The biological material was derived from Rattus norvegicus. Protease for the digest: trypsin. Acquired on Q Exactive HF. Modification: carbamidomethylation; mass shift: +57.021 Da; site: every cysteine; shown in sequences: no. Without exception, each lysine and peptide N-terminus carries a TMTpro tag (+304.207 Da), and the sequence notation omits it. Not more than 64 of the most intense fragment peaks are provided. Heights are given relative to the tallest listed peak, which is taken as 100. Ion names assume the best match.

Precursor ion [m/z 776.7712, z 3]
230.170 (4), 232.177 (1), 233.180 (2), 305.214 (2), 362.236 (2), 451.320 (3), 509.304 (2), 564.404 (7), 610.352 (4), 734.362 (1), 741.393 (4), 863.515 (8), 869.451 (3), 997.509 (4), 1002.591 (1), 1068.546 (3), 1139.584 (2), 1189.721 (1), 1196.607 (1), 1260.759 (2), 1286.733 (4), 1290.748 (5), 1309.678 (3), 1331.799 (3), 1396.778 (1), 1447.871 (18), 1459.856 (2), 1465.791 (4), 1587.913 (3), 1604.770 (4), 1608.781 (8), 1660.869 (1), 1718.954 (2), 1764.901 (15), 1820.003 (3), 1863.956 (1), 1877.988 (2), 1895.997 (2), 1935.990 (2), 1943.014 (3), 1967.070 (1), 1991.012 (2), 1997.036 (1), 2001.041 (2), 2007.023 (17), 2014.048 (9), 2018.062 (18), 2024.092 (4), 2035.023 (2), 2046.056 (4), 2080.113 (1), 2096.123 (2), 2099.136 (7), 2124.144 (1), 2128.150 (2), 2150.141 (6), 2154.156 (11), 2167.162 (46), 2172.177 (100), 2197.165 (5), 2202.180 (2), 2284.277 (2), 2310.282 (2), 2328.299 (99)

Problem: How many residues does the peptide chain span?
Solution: Length: 16 residues.

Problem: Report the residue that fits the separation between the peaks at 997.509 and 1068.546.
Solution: Subtraction gives 71.037, which matches the residue mass of alanine (A) (71.037).

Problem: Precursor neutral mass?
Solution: 2327.292 Da, from (m/z − 1.00728) × 3.

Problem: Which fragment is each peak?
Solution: 2328.299 [precursor], 1764.901 [b14], 863.515 [y5], 564.404 [y2], 1465.791 [b11], 997.509 [b6], 610.352 [b3], 741.393 [b4], 1331.799 [y10], 869.451 [b5], 1820.003 [y14], 1068.546 [b7], 451.320 [y1], 1309.678 [b10], 1587.913 [y12], 509.304 [b2], 1718.954 [y13], 305.214 [intact tag], 362.236 [b1], 1260.759 [y9], 1459.856 [y11], 1877.988 [b15], 1139.584 [b8], 1967.070 [y15], 1002.591 [y6-17], 1189.721 [y8], 1196.607 [b9]

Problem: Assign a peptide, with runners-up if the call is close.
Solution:
1. GFTMQQAAGLRPSDLK, 0.99

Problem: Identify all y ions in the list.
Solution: y1, y2, y5, y8, y9, y10, y11, y12, y13, y14 and y15.

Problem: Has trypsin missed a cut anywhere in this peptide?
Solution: No site was missed.

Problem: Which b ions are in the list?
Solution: b1, b2, b3, b4, b5, b6, b7, b8, b9, b10, b11, b14 and b15.